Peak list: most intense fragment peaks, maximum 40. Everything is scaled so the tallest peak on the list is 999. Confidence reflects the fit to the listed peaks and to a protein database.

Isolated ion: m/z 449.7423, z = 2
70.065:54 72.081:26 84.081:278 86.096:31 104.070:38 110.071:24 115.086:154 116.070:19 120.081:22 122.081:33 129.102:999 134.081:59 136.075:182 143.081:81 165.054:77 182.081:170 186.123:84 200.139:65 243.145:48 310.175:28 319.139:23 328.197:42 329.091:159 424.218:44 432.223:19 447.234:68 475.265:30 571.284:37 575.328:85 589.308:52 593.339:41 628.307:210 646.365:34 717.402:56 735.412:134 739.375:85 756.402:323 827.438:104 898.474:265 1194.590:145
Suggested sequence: AAKGFGGKY
Reliability: 99%
Molecular formula: C42H63N11O11
Theoretical neutral mass: 897.4709 Da
Error: -0.9 ppm
Matched intensity: 50%
Cleavages seen: 7 of 8
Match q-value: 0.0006
From protein: Hematopoietic lineage cell-specific protein (HCLS1, P14317)
Residues: 116-124
Organism: Homo sapiens
Measured neutral mass: 897.470 Da
Fragment matches: y7 at 756.402 | K-NH3 immonium at 84.081 | prec at 898.474 | y6 at 628.307 | Y immonium at 136.075 | y1 at 182.081 | a2 at 115.086 | y8 at 827.438 | y7-NH3 at 739.375 | b2 at 143.081 | b8 at 717.402 | b7 at 589.308 | internal GGK at 243.145 | y4 at 424.218 | b4 at 328.197 | y5 at 571.284 | b5 at 475.265 | y2 at 310.175 | internal GFGG at 319.139 | F immonium at 120.081

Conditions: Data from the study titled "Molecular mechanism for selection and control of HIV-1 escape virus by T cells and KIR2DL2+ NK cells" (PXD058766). Species listed for the study: Homo sapiens and Human immunodeficiency virus 1. Sample conditions: strain: CD4.221-C*12:02; material: B lymphoblastoid cells; treatment: HIV-1 NL4-3 infection; genotype: virus wild type; time: 3 days post infection; extract: HLA class I peptides (W6/32 immunoprecipitation); fraction: odd fraction pool. Digestion: none; peptides measured without protease treatment. Run on Q Exactive HF.